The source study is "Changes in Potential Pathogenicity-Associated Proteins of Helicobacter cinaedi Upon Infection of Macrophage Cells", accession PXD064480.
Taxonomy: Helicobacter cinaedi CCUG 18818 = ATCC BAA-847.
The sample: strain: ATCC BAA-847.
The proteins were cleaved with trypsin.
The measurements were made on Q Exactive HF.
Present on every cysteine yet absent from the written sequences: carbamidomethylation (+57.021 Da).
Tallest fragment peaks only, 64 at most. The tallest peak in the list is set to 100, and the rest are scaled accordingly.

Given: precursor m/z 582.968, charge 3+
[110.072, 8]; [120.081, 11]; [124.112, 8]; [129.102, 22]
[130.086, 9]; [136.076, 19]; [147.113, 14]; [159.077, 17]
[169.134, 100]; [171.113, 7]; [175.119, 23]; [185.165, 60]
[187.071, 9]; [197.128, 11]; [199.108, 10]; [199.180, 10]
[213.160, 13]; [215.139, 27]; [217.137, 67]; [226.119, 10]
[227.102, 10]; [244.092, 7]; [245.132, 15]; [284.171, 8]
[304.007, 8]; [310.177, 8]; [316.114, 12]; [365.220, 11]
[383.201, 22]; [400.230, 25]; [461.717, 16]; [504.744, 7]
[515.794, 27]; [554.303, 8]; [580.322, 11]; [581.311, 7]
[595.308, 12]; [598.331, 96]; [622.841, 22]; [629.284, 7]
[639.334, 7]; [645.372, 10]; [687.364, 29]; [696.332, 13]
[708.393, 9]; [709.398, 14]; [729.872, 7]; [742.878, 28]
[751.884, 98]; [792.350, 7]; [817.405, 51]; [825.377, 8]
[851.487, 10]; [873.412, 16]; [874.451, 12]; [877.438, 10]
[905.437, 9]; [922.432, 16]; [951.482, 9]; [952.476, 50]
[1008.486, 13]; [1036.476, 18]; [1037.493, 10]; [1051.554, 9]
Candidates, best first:
1. LMEEVDRYIPTPQR [0.99]
Modifications: none | Calculated monoisotopic mass: 1745.8771 Da | Matched intensity: 48% | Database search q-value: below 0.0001 | Source protein: Elongation factor Tu (tuf, A0AAI8QHM7) | Protein positions: 197-210 | Precursor neutral mass: 1745.882 Da | Residues the ladder does not order: V5-D6, P10-T11, P12-Q13
Peak identities:
ion	m/z
immonium Y	136.076
int(PT-CO)	171.113
y1	175.119
int(PT)	199.108
a2	217.137
int(PQ)	226.119
b2	245.132
y3-NH3	383.201
y3	400.230
y8²⁺	515.794
y5-H2O	580.322
y5	598.331
y10²⁺	622.841
y11²⁺	687.364
y12-H2O²⁺	742.878
y12²⁺	751.884
y13²⁺	817.405
b7	873.412
a8	1008.486
b8	1036.476